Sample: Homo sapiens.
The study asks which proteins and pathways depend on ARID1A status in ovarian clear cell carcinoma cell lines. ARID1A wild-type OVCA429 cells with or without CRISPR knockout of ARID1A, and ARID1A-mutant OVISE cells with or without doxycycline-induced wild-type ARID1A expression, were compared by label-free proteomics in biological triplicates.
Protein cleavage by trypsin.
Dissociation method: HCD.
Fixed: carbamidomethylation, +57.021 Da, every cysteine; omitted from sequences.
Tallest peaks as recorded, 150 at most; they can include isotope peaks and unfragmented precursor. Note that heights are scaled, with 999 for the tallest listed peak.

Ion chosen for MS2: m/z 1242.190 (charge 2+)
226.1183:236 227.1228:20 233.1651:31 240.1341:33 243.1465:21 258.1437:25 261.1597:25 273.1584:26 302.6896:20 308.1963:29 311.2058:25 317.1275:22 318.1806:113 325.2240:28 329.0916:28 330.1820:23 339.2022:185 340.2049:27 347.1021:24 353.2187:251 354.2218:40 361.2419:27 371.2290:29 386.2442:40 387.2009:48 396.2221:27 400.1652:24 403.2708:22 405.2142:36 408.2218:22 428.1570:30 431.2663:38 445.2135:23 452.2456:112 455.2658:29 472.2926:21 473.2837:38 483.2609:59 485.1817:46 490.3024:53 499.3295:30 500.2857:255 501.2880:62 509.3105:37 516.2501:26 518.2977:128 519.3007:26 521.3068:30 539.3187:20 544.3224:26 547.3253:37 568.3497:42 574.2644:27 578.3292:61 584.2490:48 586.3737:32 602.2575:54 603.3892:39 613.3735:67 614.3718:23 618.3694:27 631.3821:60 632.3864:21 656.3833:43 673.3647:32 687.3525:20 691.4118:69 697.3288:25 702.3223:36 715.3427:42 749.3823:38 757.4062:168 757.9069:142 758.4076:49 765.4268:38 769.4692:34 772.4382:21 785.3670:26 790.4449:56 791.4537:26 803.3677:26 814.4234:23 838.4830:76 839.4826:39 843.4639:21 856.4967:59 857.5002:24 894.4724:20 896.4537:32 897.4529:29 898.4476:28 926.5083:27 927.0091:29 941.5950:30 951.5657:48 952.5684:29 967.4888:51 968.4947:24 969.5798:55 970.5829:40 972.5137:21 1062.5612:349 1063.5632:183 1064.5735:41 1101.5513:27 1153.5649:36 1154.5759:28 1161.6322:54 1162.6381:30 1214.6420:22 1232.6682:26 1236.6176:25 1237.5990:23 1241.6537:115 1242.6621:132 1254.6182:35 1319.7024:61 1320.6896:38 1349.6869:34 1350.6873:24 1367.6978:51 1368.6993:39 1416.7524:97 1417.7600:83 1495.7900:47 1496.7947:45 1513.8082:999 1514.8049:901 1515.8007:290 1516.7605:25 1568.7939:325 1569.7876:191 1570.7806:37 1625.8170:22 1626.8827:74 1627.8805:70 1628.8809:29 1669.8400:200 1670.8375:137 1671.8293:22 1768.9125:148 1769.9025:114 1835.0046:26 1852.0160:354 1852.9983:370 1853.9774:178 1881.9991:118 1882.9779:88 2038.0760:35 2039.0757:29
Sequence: GLFISLPQLPPSAVPAEFAWTIK with an M+1 precursor
Chance of being right: 0.90
Could also be: none in contention
Modified residues: none; Monoisotopic mass: 2481.3672 Da; Share of listed intensity explained: 56%; Backbone bonds with an ion: 15 of 22; Organism: Homo sapiens; Precursor neutral mass: 2482.365 Da (M+1 peak); Order taken from the database: G1-F3, P7-Q8, P15-A16, F18-A19, T21-K23
Fragment annotation:
226.12	PQ internal
227.12	PQ internal M+1
233.17	LF-CO internal
240.13	SAV-H2O internal
258.14	SAV internal
261.16	LF internal
308.20	LPP internal
318.18	b3
339.20	LPQ internal
340.20	LPQ internal M+1
361.24	y3
403.27	a4
431.27	b4
490.30	a5
500.29	b5-H2O
501.29	b5-H2O M+1
518.30	b5
519.30	b5 M+1
547.33	y4
603.39	a6
613.37	b6-H2O
614.37	b6-H2O M+1
631.38	b6
632.39	b6 M+1
702.32	PAEFAW internal
757.41	y14^2+
757.91	y14^2+ M+1
758.41	y14^2+ M+2
765.43	y6
838.48	b8-H2O
839.48	b8-H2O M+1
856.50	b8
857.50	b8 M+1
894.47	y7
926.51	y17^2+
927.01	y17^2+ M+1
951.57	b9-H2O
952.57	b9-H2O M+1
969.58	b9
970.58	b9 M+1
1062.56	y9
1063.56	y9 M+1
1064.57	y9 M+2
1161.63	y10
1162.64	y10 M+1
1232.67	y11
1319.70	y12
1416.75	y13
1417.76	y13 M+1
1495.79	y14-H2O
1496.79	y14-H2O M+1
1513.81	y14
1514.80	y14 M+1
1515.80	y14 M+2
1626.88	y15
1627.88	y15 M+1
1628.88	y15 M+2
1852.02	y17